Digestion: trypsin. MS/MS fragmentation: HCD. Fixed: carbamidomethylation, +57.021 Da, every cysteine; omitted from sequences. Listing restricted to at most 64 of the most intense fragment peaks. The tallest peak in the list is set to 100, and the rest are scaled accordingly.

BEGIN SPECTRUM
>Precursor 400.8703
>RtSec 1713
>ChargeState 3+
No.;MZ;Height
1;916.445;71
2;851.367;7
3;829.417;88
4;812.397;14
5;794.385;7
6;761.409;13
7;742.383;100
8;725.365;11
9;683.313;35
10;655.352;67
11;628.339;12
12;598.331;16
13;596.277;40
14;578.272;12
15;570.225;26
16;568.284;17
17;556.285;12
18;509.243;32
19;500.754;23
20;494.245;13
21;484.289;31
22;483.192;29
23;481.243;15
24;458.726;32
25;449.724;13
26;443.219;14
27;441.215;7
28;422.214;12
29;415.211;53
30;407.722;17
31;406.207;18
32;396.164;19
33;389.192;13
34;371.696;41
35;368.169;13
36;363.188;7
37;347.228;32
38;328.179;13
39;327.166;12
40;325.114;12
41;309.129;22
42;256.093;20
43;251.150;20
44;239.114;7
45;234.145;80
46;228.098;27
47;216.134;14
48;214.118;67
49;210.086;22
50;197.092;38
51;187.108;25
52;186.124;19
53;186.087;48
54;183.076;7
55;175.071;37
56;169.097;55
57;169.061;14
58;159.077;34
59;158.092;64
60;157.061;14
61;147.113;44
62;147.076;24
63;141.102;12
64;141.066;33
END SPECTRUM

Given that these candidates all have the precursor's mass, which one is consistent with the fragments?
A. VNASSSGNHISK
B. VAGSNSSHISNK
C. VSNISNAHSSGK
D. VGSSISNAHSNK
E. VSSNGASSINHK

A (VNASSSGNHISK).

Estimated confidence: 99%
Peak identities: 147.113 [y1]; 234.145 [y2]; 347.228 [y3]; 484.289 [y4]; 598.331 [y5]; 655.352 [y6]; 328.179 [y6++]; 742.383 [y7]; 371.696 [y7++]; 829.417 [y8]; 415.211 [y8++]; 916.445 [y9]; 458.726 [y9++]; 494.245 [y10++]; 214.118 [b2]; 216.134 [y2-H2O]; 406.207 [y8-H2O++]; 449.724 [y9-H2O++]; 197.092 [b2-NH3]; 186.124 [a2]; 141.066 [internal AS-H2O]; 147.076 [internal SS-CO]; 157.061 [internal SS-H2O]; 158.092 [internal NA-CO]; 159.077 [internal AS]; 175.071 [internal SS]; 186.087 [internal NA]; 251.150 [internal HI]; 309.129 [internal GNH]; 396.164 [internal SGNH]; 422.214 [internal GNHI]